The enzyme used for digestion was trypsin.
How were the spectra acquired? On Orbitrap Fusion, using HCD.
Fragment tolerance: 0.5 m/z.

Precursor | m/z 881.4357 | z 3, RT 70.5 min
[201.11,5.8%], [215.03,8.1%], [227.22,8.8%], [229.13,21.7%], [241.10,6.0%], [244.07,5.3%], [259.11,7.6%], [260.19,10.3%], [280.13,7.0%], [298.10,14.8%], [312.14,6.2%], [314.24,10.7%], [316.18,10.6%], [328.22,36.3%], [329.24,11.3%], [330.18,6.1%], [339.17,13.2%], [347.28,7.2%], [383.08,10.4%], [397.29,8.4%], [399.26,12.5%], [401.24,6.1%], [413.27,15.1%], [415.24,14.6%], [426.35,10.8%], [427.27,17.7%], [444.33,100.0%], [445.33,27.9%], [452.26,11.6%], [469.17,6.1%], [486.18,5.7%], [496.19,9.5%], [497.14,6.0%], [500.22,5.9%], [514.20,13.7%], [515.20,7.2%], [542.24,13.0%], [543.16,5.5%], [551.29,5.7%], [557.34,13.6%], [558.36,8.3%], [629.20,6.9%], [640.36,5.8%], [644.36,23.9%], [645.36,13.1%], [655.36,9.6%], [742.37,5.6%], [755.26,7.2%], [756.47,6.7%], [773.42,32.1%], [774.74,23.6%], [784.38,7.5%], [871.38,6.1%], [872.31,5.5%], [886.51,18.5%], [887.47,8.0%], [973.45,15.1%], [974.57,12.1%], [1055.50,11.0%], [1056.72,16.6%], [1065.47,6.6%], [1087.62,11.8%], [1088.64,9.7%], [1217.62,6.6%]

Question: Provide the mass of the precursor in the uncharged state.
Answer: The neutral mass is 2641.285 Da, from (m/z − 1.00728) × 3.

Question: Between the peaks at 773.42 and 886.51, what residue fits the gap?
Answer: gap=113.09; residue=leucine or isoleucine (L/I); residue mass=113.08

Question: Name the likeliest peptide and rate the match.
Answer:
#1 IDVVSPEADELEEENSLESLPSIK (0.99)

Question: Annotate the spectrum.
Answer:
260.19 → y2
347.28 → y3
444.33 → y4
557.34 → y5
644.36 → y6
773.42 → y7
886.51 → y8
973.45 → y9
1087.62 → y10
1065.47 → y19++
229.13 → b2
328.22 → b3
427.27 → b4
514.20 → b5
1055.50 → b10
426.35 → y4-H2O
496.19 → b5-H2O
640.36 → b12-H2O++
201.11 → a2
399.26 → a4
445.33 → y4 M+1
645.36 → y6 M+1
887.47 → y8 M+1
1088.64 → y10 M+1

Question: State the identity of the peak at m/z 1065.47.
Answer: What appears at m/z 1065.47 is y19++, namely the last 19 residues (PEADELEEENSLESLPSIK), charge 2+.